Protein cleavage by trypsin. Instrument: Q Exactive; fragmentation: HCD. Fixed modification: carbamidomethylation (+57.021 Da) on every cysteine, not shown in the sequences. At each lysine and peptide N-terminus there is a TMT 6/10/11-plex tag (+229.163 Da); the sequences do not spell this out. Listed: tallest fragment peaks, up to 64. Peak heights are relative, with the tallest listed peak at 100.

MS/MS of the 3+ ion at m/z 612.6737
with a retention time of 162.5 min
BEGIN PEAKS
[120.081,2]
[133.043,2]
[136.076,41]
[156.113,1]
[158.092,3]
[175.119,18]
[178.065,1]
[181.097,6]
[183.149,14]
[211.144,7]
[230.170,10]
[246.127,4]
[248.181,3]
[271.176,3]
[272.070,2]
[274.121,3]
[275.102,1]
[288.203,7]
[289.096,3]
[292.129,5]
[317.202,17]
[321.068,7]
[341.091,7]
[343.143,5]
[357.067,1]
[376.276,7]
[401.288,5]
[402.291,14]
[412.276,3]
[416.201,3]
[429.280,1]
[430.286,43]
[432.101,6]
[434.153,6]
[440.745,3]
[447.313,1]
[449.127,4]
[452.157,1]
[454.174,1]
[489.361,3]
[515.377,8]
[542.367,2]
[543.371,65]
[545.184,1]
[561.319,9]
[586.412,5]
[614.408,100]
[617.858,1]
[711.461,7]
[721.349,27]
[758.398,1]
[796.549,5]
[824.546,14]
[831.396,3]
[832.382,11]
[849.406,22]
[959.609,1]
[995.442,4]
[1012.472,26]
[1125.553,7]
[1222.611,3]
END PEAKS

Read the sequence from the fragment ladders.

The uncharged mass of the precursor at m/z 612.6737 (3+) is 1834.999 Da.

y series, C-terminal residue first, counted from water plus a proton (19.018):
y1 175.119: +156.101 = R
y2 288.203: +113.084 = L/I
y3 401.288: +113.085 = L/I
y4 561.319: +160.031 = C(+57.02)
y5 721.349: +160.030 = C(+57.02)
y6 849.406: +128.057 = Q
y7 1012.472: +163.066 = Y
y8 1125.553: +113.081 = L/I
y9 1222.611: +97.058 = P
From: last y ion; to: whole peptide (MH+); difference: 613.40 = an unassigned stretch

b series | from N-terminus | start H+ (1.007):
b1 317.202: +316.195 = S with the terminal +229.16
b2 430.286: +113.084 = L/I
b3 543.371: +113.085 = L/I
b4 614.408: +71.037 = A
b5 711.461: +97.053 = P
b6 824.546: +113.085 = L/I

The peptide matched here is SILAPLYQCCIIR; its mass is calculated as 1835.000 Da. The masses do not tell L from I, so that choice is not read from the ladders.

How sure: almost certain
Explained peaks: 133.043 = imm(C(cam)); 136.076 = imm(Y); 158.092 = y1-NH3; 175.119 = y1; 183.149 = internal-PL-CO; 211.144 = internal-PL; 230.170 = whole tag; 246.127 = internal-CI-CO; 271.176 = y2-NH3; 274.121 = internal-CI; 288.203 = y2; 289.096 = internal-QC; 292.129 = internal-YQ; 317.202 = b1; 321.068 = internal-CC; 401.288 = y3; 402.291 = a2; 412.276 = b2-H2O; 430.286 = b2; 434.153 = internal-CCI; 449.127 = internal-QCC; 452.157 = internal-YQC; 515.377 = a3; 543.371 = b3; 561.319 = y4; 586.412 = a4; 614.408 = b4; 711.461 = b5; 721.349 = y5; 796.549 = a6; 824.546 = b6; 832.382 = y6-NH3; 849.406 = y6; 995.442 = y7-NH3; 1012.472 = y7; 1125.553 = y8; 1222.611 = y9